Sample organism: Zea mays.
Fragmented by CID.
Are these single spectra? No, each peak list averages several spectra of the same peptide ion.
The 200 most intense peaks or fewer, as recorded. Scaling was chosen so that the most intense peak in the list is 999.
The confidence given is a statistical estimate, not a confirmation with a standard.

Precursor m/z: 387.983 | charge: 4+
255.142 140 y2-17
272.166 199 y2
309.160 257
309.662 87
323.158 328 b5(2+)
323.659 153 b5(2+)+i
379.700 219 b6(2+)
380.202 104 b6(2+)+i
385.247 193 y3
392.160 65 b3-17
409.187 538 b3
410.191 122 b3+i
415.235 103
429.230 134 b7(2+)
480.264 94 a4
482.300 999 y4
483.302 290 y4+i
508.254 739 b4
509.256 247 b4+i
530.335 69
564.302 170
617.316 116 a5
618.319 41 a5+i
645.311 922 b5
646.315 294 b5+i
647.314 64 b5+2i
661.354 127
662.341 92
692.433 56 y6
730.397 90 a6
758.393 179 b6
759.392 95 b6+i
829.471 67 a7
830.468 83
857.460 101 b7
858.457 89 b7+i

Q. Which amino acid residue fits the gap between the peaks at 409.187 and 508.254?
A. The difference is 99.067, which corresponds to valine (V), residue mass 99.068.

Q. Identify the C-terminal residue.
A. It is arginine (R).

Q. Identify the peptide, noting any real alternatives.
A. RHDVHLVPLPLPR
Posterior probability: 99%
Runners-up: none close

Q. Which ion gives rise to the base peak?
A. At m/z 482.300: y4, corresponding to the last 4 residues (PLPR), charge 1+.

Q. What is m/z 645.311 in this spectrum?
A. mz=645.311; ion=b5; description=the first 5 residues (RHDVH), charge 1+

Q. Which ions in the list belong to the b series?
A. b3, b4, b5, b6 and b7.

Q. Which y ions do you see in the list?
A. y2, y3, y4 and y6.